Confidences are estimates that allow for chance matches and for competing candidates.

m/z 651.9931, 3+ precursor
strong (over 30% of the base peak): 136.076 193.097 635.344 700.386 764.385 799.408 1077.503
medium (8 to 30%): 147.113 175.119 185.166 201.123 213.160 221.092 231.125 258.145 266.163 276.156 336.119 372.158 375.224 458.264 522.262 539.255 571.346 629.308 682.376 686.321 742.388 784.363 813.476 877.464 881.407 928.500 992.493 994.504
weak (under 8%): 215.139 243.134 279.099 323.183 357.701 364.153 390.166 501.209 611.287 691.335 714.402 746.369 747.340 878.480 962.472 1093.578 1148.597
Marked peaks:
y1	147.113
y2	276.156
y3	375.224
y4	522.262
y5	635.344
y6	764.385
y7	877.464
y8	992.493
b2	266.163
b5	629.308
b6	742.388
b7	799.408
b8	962.472
b9	1077.503
b9^2	539.255
y2-H2O	258.145
y4-CH4SO	458.264
y5-CH4SO	571.346
y6-CH4SO	700.386
y6-H2O	746.369
y7-CH4SO	813.476
y8-CH4SO	928.500
b5-H2O	611.287
GY-CO internal	193.097
IE-CO internal	215.139
GY internal	221.092
IE internal	243.134
YD internal	279.099
GYD internal	336.119
SEF internal	364.153
ELM(ox)-H2O internal	372.158
ELM(ox) internal	390.166
HSEF internal	501.209
immonium Y	136.076
ID: KHSEFIGYDIELM(ox)VEK
Match probability: 0.99
Elemental formula: C88H136N20O28S
Monoisotopic mass: 1952.9554 Da
Mass error: +1.1 ppm
Share of listed intensity explained: 79%
Bond coverage: 12 of 15
Precursor neutral mass: 1952.957 Da
Stretches of unproven order: K1-H2, S3-F5

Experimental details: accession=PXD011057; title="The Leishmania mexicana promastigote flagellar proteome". Biological source: Leishmania mexicana MHOM/GT/2001/U1103. Recorded for this sample: run type: fraction series; time: promastigote stage; material: deflagellated cell bodies; extract: detergent-soluble (1% octylglucoside supernatant); fraction: gel slice 3. Proteolysis was carried out with trypsin. Data acquired on Q Exactive.